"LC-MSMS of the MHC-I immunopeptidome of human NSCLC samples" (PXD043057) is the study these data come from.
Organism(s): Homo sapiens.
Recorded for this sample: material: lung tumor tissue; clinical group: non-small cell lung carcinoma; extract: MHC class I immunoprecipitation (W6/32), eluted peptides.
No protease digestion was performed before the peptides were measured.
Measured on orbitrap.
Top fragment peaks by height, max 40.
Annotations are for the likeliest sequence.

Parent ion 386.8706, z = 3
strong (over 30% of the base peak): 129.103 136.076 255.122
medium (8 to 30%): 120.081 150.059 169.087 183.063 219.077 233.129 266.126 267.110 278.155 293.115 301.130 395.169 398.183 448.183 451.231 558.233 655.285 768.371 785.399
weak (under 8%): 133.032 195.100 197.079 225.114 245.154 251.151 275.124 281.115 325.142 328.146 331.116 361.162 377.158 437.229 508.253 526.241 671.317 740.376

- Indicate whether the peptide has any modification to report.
  The answer is no.

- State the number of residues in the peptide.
  Number of residues: 9.

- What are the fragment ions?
  y1+ +M = 150.059, y2+ +K = 278.155, y6+ = 785.399, b6+ = 768.371, a6+ = 740.376, Imm-Y = 136.076

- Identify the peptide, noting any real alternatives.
  LPYHQELKM
P(correct): 0.98

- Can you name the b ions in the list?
  b6.

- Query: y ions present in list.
  y1, y2 and y6.

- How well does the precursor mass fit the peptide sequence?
  theoretical_mz=386.8707; error=-0.3 ppm.

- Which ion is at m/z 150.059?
  The signal at m/z 150.059 corresponds to y1+, namely the last residue (M), charge 1+.